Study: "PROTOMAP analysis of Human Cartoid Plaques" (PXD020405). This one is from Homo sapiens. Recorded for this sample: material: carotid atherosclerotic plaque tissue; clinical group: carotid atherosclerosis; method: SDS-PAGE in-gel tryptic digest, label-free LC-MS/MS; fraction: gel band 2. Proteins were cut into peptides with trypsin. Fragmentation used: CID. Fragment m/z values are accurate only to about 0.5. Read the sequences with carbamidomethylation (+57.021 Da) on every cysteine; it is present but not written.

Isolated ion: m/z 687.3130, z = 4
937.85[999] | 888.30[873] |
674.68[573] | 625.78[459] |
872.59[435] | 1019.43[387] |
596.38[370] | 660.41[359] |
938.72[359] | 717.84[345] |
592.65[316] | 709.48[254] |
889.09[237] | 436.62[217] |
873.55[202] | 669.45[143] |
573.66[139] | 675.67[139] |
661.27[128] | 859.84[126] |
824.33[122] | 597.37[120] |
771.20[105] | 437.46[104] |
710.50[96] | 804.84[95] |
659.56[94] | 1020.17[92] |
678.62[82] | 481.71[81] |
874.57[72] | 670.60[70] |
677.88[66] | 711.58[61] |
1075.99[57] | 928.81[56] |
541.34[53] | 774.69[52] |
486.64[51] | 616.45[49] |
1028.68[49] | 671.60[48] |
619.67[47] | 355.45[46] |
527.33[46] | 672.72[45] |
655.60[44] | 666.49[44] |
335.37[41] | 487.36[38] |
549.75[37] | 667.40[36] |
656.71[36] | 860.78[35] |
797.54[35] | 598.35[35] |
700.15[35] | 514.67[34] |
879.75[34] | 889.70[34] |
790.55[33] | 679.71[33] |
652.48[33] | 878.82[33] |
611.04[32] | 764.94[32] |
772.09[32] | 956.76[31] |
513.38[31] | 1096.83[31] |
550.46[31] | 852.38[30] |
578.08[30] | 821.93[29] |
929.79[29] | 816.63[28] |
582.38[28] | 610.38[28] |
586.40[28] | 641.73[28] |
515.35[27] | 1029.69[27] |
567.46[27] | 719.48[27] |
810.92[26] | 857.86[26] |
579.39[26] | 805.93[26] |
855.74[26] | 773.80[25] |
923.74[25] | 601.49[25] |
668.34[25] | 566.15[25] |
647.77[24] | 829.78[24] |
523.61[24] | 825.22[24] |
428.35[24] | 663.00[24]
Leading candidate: HQGSELHFPSVQ[+0.9840]PSDAGVYICTCR
Certainty: 0.90
PTMs: deamidation on Q12; Chemical formula: C117H176N34O39S2; Explained intensity: 47%; Protein's organism: Homo sapiens; Measured neutral mass: 2745.223 Da
Identified fragments:
335.37,y2 +CR
596.38,y4 +CT
709.48,y5 +I
872.59,y6 +Y
1028.68,y8 +GV
652.48,b6
824.33,b15++
859.84,b16++ +A
888.30,b17++ +G
937.85,b18++ +V
625.78,b18+++
1019.43,b19++ +Y
717.84,b20+++ +I
597.37,y4 isotope
710.50,y5 isotope
873.55,y6 isotope
1029.69,y8 isotope